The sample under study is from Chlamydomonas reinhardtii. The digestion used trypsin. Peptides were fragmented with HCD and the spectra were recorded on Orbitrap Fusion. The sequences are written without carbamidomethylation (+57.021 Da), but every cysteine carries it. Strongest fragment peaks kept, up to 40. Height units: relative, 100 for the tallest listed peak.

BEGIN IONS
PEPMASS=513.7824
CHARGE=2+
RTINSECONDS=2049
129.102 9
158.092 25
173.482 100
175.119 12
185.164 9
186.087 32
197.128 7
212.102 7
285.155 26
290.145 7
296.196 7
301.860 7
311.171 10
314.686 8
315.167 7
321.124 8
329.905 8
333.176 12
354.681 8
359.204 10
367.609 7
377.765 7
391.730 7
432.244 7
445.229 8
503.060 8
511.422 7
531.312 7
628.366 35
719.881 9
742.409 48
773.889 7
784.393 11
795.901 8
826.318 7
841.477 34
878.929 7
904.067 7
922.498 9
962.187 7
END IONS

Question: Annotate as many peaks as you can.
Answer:
333.176	y3 +EGK
432.244	y4 +V
531.312	y5 +V
628.366	y6 +P
314.686	y6(2+)
742.409	y7 +N
841.477	y8 +V
186.087	b2 +NA
285.155	b3 +V
129.102	y1-H2O
315.167	y3-H2O
158.092	a2
197.128	PV internal
212.102	NP internal
296.196	PVV internal
311.171	VNP internal

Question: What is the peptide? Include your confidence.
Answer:
1. NAVNPVVEGK, 99%

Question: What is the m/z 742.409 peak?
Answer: m/z 742.409 = y7; the last 7 residues (NPVVEGK), charge 1+.